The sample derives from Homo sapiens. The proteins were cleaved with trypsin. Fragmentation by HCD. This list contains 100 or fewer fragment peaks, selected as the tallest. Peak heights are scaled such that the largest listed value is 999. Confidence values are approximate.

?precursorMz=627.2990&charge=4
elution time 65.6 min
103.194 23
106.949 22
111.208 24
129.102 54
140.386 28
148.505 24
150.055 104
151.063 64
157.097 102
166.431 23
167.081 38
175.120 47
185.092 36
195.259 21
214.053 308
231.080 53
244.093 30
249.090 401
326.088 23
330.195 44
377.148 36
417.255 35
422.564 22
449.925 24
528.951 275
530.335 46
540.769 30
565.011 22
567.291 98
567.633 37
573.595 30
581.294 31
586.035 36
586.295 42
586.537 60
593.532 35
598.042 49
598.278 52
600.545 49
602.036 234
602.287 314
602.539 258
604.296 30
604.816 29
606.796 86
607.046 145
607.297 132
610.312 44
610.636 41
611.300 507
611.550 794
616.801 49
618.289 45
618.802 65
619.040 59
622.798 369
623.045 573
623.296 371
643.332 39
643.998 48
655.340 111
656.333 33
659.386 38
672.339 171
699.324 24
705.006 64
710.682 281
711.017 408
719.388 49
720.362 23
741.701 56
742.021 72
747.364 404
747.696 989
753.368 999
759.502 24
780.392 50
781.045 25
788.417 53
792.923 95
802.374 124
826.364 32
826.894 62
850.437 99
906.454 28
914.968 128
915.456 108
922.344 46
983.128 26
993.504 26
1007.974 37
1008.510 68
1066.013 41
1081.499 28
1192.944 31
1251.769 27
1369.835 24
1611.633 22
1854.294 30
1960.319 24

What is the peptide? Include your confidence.
TM[Oxidation]QDSVEDFKTKYEEEINKR, very strong

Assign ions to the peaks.
ion	m/z
y1	175.120
b2-CH4SO	185.092
b2-H2O	231.080
b2	249.090
y5^2+	330.195
b3	377.148
y3	417.255
y12^3+	528.951
y4	530.335
y8^2+	540.769
y13^3+	567.291
b14^3+	573.595
y19^4+	602.036
y19^4+ isotope	602.287
y19^4+ 2nd isotope	602.539
y9^2+	604.816
y14^3+	610.312
precursor-CH4SO^4+	611.300
precursor-CH4SO^4+ isotope	611.550
precursor-H2O^4+	622.798
precursor-NH3^4+	623.045
precursor-NH3^4+ isotope	623.296
y15^3+	643.332
y10^2+	655.340
y5	659.386
y16^3+	672.339
y17^3+	710.682
y17^3+ isotope	711.017
y11^2+	719.388
y18^3+	753.368
y6	788.417
y12^2+	792.923
y19^3+	802.374
y13^2+	850.437
y14-NH3^2+	906.454
y14^2+	914.968
b8	922.344